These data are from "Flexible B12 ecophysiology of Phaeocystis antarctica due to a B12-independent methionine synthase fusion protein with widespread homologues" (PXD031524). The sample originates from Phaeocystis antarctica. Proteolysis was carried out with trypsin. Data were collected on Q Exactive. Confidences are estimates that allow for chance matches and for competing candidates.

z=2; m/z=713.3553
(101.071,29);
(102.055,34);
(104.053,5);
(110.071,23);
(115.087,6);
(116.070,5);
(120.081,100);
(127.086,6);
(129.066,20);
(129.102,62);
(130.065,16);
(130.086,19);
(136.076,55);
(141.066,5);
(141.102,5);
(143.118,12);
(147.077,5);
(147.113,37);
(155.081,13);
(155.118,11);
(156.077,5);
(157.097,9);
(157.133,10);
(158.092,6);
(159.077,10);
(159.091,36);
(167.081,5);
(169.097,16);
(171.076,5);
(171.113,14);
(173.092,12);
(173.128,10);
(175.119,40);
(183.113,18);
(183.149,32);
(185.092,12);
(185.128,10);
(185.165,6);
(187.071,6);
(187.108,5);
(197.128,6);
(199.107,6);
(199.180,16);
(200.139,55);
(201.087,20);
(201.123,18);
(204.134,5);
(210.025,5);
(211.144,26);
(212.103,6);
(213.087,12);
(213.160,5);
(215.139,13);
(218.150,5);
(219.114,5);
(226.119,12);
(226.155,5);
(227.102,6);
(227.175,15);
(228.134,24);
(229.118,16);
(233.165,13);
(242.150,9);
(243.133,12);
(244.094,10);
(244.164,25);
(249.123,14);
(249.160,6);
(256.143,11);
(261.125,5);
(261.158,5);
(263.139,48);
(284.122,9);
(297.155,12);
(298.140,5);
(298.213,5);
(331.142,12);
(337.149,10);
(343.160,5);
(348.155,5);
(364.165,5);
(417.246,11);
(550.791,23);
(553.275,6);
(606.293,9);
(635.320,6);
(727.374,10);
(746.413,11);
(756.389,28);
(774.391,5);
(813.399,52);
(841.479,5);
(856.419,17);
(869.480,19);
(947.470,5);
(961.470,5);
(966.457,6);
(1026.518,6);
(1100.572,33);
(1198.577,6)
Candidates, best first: {"NLGDGIEFYGNVK": "99%"}
Modified residues: none | Theoretical neutral mass: 1424.6936 Da | Precursor mass error: +1.7 ppm | Share of listed intensity explained: 29% | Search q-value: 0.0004 | From protein: Uncharacterized protein (PANT1444_LOCUS7705, A0A7S0EEJ3) | Position in protein: 163-175 | Order not shown by the fragments: N1-L2, G3-D4, G5-I6, F8-Y9, G10-V12
Labelled peaks: 102.055 is immonium E | 120.081 is immonium F | 129.102 is y1-H2O | 130.086 is y1-NH3 | 136.076 is immonium Y | 147.113 is y1 | 200.139 is a2 | 228.134 is b2 | 343.160 is internal LGDG | 417.246 is y4 | 727.374 is y6 | 856.419 is y7 | 1026.518 is y9 | 1198.577 is y11